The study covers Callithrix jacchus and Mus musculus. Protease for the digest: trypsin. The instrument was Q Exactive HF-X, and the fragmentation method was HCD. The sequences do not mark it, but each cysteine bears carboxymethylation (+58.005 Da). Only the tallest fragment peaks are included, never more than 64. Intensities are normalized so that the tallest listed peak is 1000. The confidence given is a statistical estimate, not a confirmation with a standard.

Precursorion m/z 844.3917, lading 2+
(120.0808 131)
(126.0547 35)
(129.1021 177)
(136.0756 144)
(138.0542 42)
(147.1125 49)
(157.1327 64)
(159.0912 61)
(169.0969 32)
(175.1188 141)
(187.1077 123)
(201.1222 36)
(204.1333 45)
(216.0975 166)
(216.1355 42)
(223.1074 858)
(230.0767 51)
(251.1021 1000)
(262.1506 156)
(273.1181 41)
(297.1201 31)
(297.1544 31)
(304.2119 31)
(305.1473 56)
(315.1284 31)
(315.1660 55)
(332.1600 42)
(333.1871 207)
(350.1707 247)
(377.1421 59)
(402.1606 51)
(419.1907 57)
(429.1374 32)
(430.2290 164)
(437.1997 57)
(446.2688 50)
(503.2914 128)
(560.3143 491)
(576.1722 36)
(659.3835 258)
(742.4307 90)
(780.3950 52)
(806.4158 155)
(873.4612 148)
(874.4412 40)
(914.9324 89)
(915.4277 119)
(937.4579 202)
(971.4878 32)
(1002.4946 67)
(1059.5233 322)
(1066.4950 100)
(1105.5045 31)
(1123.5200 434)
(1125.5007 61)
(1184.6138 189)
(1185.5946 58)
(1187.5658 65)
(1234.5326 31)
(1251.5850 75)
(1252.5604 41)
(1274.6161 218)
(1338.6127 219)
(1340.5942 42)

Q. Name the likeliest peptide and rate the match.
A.
  SYVSQGEMM(ox)VGGLASR [0.98]

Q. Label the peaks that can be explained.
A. 175.1188 is y1, 262.1506 is y2, 333.1871 is y3, 446.2688 is y4, 503.2914 is y5, 560.3143 is y6, 659.3835 is y7, 806.4158 is y8, 937.4579 is y9, 1066.4950 is y10, 1123.5200 is y11, 1251.5850 is y12, 1338.6127 is y13, 251.1021 is b2, 350.1707 is b3, 437.1997 is b4, 873.4612 is y9-CH4SO, 1059.5233 is y11-CH4SO, 1105.5045 is y11-H2O, 1274.6161 is y13-CH4SO, 332.1600 is b3-H2O, 419.1907 is b4-H2O, 223.1074 is a2, 169.0969 is int. VS-H2O, 187.1077 is int. VS, 216.0975 is int. SQ, 273.1181 is int. SQG, 297.1201 is int. QGE-H2O, 297.1544 is int. VSQ-H2O, 315.1284 is int. QGE, 315.1660 is int. VSQ, 402.1606 is int. SQGE, 136.0756 is imm. Y

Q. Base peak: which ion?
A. Peak m/z 251.1021 -> b2: the first 2 residues (SY), charge 1+.

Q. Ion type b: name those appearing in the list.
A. b2, b3 and b4.

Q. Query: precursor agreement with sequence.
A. That is an error of -1.0 ppm, since the calculated m/z is 844.3925.

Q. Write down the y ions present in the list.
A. y1, y2, y3, y4, y5, y6, y7, y8, y9, y10, y11, y12 and y13.